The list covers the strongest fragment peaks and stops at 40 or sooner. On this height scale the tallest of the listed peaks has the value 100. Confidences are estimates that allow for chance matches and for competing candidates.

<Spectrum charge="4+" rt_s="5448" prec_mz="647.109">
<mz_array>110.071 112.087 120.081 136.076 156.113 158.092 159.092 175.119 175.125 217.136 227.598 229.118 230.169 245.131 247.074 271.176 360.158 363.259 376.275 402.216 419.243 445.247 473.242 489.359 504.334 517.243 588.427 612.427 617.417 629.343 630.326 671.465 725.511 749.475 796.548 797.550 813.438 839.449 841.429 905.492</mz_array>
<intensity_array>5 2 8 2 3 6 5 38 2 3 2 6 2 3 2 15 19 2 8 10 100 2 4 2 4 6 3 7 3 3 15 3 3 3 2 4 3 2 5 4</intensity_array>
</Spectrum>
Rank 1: (+229.16)-FYTAEVVLALDAIHSMGLIHR 60%; another sequence or form 40%
Precursor neutral mass: 2584.407 Da
Fragment ions: Imm-H = 110.071, Imm-R-NH3 = 112.087, Imm-F = 120.081, Imm-Y = 136.076, y1-NH3 = 158.092, y1 = 175.119, intact tag = 230.169, y7 = 813.438, b5 = 841.429

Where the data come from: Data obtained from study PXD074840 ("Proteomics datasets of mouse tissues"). Organism: Mus musculus. Sample conditions: strain: C57BL/6N; sex: male and female mixed in TMT set. Protease for the digest: trypsin. Mass spectrometer Orbitrap Exploris 240, fragmentation HCD.